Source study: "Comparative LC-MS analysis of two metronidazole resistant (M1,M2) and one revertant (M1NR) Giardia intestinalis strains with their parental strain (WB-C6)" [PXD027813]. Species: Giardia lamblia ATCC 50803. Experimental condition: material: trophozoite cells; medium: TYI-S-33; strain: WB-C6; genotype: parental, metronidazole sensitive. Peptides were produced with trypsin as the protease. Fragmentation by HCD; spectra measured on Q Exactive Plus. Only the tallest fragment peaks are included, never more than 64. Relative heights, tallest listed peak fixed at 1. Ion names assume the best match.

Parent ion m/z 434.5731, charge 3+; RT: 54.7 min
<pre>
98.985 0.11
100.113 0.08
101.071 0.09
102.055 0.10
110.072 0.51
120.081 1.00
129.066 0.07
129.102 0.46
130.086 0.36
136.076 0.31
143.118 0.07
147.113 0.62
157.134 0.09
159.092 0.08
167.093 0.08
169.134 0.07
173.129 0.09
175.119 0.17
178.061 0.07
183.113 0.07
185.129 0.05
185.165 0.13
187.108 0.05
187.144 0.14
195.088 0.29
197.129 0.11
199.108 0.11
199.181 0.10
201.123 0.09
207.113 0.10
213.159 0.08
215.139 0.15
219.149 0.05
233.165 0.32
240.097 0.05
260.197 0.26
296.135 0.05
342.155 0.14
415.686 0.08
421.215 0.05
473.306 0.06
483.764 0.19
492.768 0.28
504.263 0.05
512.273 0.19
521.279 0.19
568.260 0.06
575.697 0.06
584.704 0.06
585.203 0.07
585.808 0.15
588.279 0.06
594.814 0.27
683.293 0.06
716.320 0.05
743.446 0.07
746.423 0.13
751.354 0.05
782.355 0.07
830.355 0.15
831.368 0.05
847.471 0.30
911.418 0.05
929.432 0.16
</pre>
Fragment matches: immonium H at 110.072, immonium F at 120.081, y1-H2O at 129.102, y1-NH3 at 130.086, y1 at 147.113, internal-GH-CO at 167.093, internal-VI-CO at 185.165, internal-GH at 195.088, internal-VI at 213.159, a2 at 233.165, y2 at 260.197, internal-GHT at 296.135, internal-FGH at 342.155, y4 at 473.306, y8-H2O²⁺ at 483.764, y8²⁺ at 492.768, y9-H2O²⁺ at 512.273, y9²⁺ at 521.279, y10-H2O²⁺ at 585.808, y10²⁺ at 594.814, b6 at 716.320, y6 at 746.423, y7 at 847.471
Candidate: LFGHTC(+57.02)LNVIK
How sure: 99%
PTMs: carbamidomethylation on C6; Elemental formula: C59H96N16O15S; Precursor mass error: +1.0 ppm; Matched intensity: 63%; Bonds covered: 9 of 10; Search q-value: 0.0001; From protein: Kinase, SCY1 (GL50803_008805, A8BGL6); Taxon: Giardia intestinalis